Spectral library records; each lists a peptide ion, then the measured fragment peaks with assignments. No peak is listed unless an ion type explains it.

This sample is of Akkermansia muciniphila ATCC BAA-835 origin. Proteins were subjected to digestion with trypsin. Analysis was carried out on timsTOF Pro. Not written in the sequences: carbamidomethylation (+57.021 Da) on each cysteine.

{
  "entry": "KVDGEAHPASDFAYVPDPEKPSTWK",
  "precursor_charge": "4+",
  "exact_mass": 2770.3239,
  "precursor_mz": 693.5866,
  "mass_to_charge": [312.155,369.188,453.228,477.753,554.256,554.756,589.262,618.325,618.785,663.306,678.995,689.335,737.355,746.412,891.392,972.509,1013.455,1018.000,1184.592,1254.566,1325.608,1488.667,1587.749,1779.841,1799.808,2034.971,2643.215,2771.322],
  "relInt": [34,27,10,18,47,57,15,94,18,195,49,42,96,43,13,255,13,15,350,139,352,336,127,29,33,84,69,999],
  "assignment": ["VPD internal","b7++","b9++","y8-H2O++","b11++","b11++ M+1","PASDFA internal","y5","b12-H2O++","b13++","y18+++","prec-NH3++++","b7","y6","b17-H2O++","y8","b19++","y18++","y10","b12","b13","b14","b15","y15","b17","y18","y24","prec"]
}
Estimated confidence: 99%